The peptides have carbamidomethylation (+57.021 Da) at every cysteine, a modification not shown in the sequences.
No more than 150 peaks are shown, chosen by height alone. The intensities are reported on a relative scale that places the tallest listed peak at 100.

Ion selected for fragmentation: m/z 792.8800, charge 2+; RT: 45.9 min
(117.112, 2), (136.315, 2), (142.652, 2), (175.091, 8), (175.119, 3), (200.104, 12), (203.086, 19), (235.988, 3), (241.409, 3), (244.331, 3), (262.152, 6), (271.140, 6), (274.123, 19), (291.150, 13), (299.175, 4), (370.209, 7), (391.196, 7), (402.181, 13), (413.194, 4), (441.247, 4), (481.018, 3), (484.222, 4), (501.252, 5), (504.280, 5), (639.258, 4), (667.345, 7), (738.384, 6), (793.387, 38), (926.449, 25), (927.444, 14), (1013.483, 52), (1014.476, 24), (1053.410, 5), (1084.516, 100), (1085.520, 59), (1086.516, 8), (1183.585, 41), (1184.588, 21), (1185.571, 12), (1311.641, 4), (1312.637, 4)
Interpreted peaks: 175.091 [a2], 175.119 [y1], 200.104 [internal-AQ], 203.086 [b2], 262.152 [y2], 271.140 [internal-AAQ], 274.123 [b3], 299.175 [internal-AQV], 370.209 [internal-AAQV], 391.196 [y3], 402.181 [b4], 484.222 [b5-NH3], 501.252 [b5], 504.280 [y4], 667.345 [y5], 738.384 [y6], 926.449 [y8], 1013.483 [y9], 1084.516 [y10], 1085.520 [y10+i], 1086.516 [y10+2i], 1183.585 [y11], 1184.588 [y11+i], 1311.641 [y12], 1312.637 [y12+i]
Peptide call: MAAQVASGMAYLESR
Confidence: 90%
Precursor mass error: +1.2 ppm; Cleavages seen: 12 of 14; Taxon: Homo sapiens; Stretches of unproven order: M1-A2, G8-M9

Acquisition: Sample organism: Homo sapiens. These are HCD spectra.